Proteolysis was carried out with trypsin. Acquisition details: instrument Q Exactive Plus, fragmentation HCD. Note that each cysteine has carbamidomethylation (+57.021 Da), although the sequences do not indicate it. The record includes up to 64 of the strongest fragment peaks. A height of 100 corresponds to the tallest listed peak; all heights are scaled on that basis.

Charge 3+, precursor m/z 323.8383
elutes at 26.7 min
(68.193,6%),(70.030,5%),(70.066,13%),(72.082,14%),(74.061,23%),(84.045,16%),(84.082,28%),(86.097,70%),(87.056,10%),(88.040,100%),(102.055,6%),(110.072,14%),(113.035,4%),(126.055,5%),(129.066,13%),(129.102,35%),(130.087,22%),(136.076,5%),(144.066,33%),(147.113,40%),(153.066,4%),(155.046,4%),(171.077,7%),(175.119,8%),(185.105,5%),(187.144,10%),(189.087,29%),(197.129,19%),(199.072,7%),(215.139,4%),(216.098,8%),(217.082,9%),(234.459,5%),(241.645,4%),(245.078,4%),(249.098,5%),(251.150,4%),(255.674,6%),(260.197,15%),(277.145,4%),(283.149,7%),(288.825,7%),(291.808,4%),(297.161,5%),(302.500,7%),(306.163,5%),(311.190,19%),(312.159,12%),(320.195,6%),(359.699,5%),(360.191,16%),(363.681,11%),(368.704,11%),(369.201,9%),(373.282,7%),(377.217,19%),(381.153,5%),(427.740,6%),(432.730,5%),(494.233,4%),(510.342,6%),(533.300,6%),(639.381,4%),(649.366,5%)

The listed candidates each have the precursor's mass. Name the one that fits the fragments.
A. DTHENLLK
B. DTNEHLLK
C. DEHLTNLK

B, i.e. DTNEHLLK.

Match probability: 99%
Ion assignments: 74.061 is y1²⁺ | 84.045 is imm(E-H2O) | 84.082 is imm(K-NH3) | 86.097 is imm(L/I) | 87.056 is imm(N) | 88.040 is a1 | 102.055 is imm(E) | 110.072 is imm(H) | 129.102 is y1-H2O | 130.087 is y1-NH3 | 147.113 is y1 | 187.144 is y3²⁺ | 189.087 is a2 | 199.072 is b2-H2O | 216.098 is int(TN) | 217.082 is b2 | 251.150 is int(HL) | 255.674 is y4²⁺ | 260.197 is y2 | 311.190 is y5-H2O²⁺ | 320.195 is y5²⁺ | 368.704 is y6-NH3²⁺ | 373.282 is y3 | 377.217 is y6²⁺ | 381.153 is int(NEH) | 427.740 is y7²⁺ | 494.233 is int(NEHL) | 510.342 is y4 | 639.381 is y5